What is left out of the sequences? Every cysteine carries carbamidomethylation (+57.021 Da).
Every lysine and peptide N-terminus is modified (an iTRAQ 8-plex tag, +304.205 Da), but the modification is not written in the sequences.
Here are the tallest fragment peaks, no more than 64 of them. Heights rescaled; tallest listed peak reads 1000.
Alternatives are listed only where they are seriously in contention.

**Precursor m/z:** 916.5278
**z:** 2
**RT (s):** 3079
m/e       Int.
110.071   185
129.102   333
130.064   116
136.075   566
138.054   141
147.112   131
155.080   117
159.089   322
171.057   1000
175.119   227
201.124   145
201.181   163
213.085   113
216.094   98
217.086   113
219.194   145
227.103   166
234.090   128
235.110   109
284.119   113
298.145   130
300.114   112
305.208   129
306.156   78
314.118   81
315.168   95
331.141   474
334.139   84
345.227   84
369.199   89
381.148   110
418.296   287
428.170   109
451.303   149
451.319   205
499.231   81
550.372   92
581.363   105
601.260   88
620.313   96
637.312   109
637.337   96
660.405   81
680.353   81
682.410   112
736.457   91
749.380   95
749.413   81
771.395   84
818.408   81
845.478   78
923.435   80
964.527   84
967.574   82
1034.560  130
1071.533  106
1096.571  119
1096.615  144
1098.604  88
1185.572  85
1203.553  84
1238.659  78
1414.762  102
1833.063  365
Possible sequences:
  LYTWVEWVK 99%
PTMs: only the fixed ones
Formula: C76[13C]14H134N18[15N]2O20
Error: -4.5 ppm
Bonds covered: 6 of 8
Observed mass: 1831.041 Da
Stretches of unproven order: W4-V5, W7-V8
Matched peaks: 136.075 [imm Y]; 159.089 [imm W]; 418.296 [b1]; 451.319 [y1]; 1096.615 [b6]; 682.410 [b3]; 581.363 [b2]; 1414.762 [y8]; 736.457 [y3]; 967.574 [b5]

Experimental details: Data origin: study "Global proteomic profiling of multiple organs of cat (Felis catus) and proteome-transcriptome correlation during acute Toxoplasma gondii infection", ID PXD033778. Organism of origin: Felis catus. Protein cleavage by trypsin. Measurements were performed with TripleTOF 5600 as the instrument.